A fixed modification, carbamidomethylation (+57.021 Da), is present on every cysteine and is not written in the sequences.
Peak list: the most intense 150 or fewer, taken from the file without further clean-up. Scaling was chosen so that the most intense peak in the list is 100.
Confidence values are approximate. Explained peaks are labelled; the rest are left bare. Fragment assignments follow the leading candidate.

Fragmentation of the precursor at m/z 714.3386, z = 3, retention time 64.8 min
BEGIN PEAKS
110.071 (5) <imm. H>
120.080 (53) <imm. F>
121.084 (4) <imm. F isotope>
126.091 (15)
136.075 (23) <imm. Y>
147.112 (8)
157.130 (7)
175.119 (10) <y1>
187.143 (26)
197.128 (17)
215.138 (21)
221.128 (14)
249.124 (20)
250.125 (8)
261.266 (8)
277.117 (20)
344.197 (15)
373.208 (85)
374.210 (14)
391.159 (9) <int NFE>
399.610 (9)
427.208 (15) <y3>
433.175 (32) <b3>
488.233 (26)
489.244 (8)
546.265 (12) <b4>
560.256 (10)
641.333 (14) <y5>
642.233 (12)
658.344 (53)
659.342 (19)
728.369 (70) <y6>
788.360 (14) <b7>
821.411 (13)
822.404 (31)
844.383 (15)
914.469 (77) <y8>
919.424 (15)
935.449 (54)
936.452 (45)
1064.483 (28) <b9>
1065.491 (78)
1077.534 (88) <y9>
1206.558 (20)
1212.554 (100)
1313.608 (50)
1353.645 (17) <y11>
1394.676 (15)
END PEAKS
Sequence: [+42.0106]-M[+15.9949]DKLGANFEYSVSTLHDR
Match probability: 55%
Lower-ranked matches: M[+15.9949]DK[+42.0106]LGANFEYSVSTLHDR (30%)
Precursor neutral mass: 2139.994 Da

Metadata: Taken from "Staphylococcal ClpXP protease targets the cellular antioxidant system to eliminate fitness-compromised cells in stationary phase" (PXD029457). Species: Staphylococcus aureus. Digestion of the proteins employed trypsin. Measurements were performed with Orbitrap Fusion Lumos as the instrument.